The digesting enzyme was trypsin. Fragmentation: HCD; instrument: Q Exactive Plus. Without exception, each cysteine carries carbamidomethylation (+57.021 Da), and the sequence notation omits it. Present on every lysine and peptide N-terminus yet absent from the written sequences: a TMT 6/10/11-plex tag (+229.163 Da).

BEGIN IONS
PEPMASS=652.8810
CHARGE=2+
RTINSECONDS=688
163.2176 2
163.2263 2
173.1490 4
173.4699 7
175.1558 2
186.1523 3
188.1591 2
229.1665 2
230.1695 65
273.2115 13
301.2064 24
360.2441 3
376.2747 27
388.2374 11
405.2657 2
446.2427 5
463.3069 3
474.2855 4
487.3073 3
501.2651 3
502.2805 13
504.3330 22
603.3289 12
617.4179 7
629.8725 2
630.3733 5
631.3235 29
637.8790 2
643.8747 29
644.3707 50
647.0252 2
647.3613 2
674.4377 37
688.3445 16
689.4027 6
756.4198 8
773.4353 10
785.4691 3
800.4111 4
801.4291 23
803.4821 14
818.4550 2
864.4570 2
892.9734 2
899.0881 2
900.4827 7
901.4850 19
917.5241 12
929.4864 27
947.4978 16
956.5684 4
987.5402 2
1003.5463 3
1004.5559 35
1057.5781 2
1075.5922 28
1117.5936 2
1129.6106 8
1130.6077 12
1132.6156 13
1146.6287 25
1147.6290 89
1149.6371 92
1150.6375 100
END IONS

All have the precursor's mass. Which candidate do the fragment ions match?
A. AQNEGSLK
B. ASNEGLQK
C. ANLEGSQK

Pick B, ASNEGLQK.

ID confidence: 99%
Interpreted peaks:
mz,ion
376.2747,y1 +K
504.3330,y2 +Q
617.4179,y3 +L
674.4377,y4 +G
803.4821,y5 +E
917.5241,y6 +N
1004.5559,y7 +S
301.2064,b1 +A
388.2374,b2 +S
502.2805,b3 +N
631.3235,b4 +E
688.3445,b5 +G
801.4291,b6 +L
929.4864,b7 +Q
487.3073,y2-NH3
785.4691,y5-H2O
273.2115,a1
360.2441,a2
474.2855,a3
603.3289,a4
773.4353,a6
643.8747,parent-H2O^2
644.3707,parent-NH3^2
230.1695,intact tag